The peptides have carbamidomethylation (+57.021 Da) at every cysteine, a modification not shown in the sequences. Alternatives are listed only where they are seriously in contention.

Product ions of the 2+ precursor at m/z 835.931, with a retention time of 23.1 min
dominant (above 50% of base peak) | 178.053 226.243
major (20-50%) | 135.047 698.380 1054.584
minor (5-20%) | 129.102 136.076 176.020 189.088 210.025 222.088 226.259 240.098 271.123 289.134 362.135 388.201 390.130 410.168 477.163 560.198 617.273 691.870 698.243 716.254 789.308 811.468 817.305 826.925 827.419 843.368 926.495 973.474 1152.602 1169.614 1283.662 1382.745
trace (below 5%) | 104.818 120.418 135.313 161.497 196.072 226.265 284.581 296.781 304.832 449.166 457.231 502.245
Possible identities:
#1 CKVNN[Deamidated]KDLPSPIER (confident)
Mods: deamidation on N5
Elemental formula: C70H119N21O24S
Explained intensity: 34%
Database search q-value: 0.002
Order not shown by the fragments: C1-K2, P9-R14
Assignments: y6+ 698.380; y7+ 811.468; y8+ 926.495; y9+ 1054.584; y10+ 1169.614; y11+ 1283.662; y12+ 1382.745; y12++ 691.870; b2+ 289.134; b3+ 388.201; b4+ 502.245; b5+ 617.273; b8+ 973.474; y10-NH3+ 1152.602; b2-H2O+ 271.123; b7-NH3+ 843.368; parent-H2O++ 826.925; parent-NH3++ 827.419

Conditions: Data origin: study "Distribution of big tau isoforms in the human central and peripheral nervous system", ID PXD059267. This one is from Homo sapiens. For digestion, trypsin was used. Acquisition details: instrument Orbitrap Exploris 480, fragmentation HCD.